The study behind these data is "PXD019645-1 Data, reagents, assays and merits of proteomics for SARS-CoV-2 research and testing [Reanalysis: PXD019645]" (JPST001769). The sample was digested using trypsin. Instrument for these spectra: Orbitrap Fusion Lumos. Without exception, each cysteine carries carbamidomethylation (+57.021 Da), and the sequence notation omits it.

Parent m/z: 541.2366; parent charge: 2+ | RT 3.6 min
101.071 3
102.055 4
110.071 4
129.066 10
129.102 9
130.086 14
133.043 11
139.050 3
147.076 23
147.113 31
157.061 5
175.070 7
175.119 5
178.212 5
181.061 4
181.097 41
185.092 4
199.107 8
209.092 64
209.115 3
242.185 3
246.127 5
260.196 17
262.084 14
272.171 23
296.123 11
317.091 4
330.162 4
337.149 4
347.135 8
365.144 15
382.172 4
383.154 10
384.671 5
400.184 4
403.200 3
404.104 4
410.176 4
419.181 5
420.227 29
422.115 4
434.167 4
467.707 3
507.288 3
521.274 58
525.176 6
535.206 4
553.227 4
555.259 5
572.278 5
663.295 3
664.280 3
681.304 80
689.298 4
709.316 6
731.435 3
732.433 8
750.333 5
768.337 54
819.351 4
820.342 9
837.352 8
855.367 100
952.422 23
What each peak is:
a1	102.055
y1-H2O	129.102
y1-NH3	130.086
imm. C(cam)	133.043
internal SS-CO	147.076
y1	147.113
internal SS-H2O	157.061
internal SS	175.070
internal PS	185.092
a2	199.107
b2-H2O	209.092
y2-H2O	242.185
y2	260.196
internal CT	262.084
b3-H2O	296.123
b4-H2O	383.154
y6++	384.671
y3-NH3	403.200
internal CTC-H2O	404.104
y7-H2O++	419.181
y3	420.227
internal CTC	422.115
y8-H2O++	467.707
y4	521.274
y5-H2O	663.295
y5-NH3	664.280
y5	681.304
y6-H2O	750.333
y6	768.337
y7-H2O	837.352
y7	855.367
y8	952.422
Sequences that fit:
1) EPSSCTCLK, confident, 99%
Modified residues: only the fixed ones | Molecular formula: C42H72N12O17S2 | Theoretical neutral mass: 1080.4580 Da | Precursor error: +0.6 ppm | Bonds covered: 8 of 8 | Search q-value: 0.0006